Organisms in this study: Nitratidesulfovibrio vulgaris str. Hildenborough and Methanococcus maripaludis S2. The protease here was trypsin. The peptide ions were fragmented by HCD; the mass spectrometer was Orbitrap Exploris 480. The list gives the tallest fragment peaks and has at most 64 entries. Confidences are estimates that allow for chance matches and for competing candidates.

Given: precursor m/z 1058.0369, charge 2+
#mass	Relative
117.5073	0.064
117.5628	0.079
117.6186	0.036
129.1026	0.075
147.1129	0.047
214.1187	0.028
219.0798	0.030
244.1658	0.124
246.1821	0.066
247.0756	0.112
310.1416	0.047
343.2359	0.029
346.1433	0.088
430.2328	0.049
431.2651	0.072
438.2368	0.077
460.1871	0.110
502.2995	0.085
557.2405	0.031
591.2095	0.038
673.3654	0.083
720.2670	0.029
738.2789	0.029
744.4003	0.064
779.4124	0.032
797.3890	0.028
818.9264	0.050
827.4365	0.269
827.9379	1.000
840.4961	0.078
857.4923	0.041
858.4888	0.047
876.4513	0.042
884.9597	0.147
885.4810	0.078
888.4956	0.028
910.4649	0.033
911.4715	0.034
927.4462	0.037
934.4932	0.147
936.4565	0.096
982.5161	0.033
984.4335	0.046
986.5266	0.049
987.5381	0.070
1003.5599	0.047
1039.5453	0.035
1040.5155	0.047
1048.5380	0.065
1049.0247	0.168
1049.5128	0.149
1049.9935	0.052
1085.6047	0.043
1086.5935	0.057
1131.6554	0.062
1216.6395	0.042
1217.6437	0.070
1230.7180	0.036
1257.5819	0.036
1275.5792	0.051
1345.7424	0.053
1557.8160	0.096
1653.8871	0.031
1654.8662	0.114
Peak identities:
m/z 147.11: y1
m/z 244.17: y2
m/z 343.24: y3
m/z 840.50: y8
m/z 1003.56: y9
m/z 1131.66: y10
m/z 1230.72: y11
m/z 247.08: b2
m/z 591.21: b5
m/z 738.28: b6
m/z 1275.58: b10
m/z 936.46: b16²⁺
m/z 129.10: y1-H2O
m/z 986.53: y9-NH3
m/z 720.27: b6-H2O
m/z 927.45: b16-H2O²⁺
m/z 219.08: a2
m/z 1049.02: prec-H2O²⁺
m/z 1049.51: prec-NH3²⁺
Proposed peptide: DMQDTFFVKYPNTGKVPK [almost certain]
Chemical formula: C97H147N23O28S; Protein match: Phenylalanine--tRNA ligase alpha subunit (pheS, Q6LX56); Protein positions: 280-297; Neutral mass: 2114.059 Da
Further peaks fit a co-eluting peptide: MDVNPPDKMVELAGNAGQVK, 2+, precursor 1057.03. Ions: y2 246.18, b3 346.14, y4 431.27, b4 460.19, y5 502.30, b5 557.24, y7 673.37, y8 744.40, y9 857.49, y11 1085.60, y12 1216.64